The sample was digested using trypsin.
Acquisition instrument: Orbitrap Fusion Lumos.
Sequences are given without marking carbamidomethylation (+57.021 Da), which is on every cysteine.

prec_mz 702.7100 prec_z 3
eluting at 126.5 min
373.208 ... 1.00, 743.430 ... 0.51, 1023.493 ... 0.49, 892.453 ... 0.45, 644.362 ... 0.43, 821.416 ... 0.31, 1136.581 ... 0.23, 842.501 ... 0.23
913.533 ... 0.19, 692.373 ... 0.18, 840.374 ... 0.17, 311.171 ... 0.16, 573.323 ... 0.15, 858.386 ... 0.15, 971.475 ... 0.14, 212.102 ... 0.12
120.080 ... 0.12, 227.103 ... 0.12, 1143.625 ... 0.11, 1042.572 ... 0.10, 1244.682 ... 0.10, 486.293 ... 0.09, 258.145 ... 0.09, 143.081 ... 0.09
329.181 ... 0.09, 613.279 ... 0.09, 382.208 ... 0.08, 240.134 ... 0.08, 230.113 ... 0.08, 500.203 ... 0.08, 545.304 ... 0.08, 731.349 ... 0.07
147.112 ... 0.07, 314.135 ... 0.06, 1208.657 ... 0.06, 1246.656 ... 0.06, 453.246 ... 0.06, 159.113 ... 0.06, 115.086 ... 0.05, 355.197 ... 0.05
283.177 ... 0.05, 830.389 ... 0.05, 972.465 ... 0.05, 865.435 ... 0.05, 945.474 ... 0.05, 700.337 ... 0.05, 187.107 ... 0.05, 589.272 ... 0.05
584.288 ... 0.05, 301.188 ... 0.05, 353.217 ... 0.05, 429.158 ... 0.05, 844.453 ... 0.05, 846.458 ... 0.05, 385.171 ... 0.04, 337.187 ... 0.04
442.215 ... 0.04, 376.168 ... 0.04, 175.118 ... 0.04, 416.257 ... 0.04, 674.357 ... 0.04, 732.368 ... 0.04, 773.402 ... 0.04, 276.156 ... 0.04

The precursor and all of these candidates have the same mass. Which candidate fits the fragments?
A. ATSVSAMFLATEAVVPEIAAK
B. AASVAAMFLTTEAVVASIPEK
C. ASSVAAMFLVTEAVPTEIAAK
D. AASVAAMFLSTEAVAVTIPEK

B; AASVAAMFLTTEAVVASIPEK. How many b and y ions does each candidate match? 1 for A, 16 for B, 1 for C and 9 for D.

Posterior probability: 0.99
Assignments: 373.208: y3 | 743.430: y7 | 644.362: y6 | 842.501: y8 | 913.533: y9 | 311.171: b4-H2O | 573.323: y5 | 212.102: b3-H2O | 120.080: Imm-F | 227.103: int PE | 1143.625: y11 | 1042.572: y10 | 1244.682: y12 | 486.293: y4 | 258.145: y2-H2O | 143.081: b2 | 329.181: b4 | 382.208: b5-H2O | 230.113: b3 | 731.349: b8-H2O | 147.112: y1 | 453.246: b6-H2O | 115.086: a2 | 355.197: y3-H2O | 945.474: b10-H2O | 187.107: y3 2+ | 584.288: b7-H2O | 301.188: a4 | 276.156: y2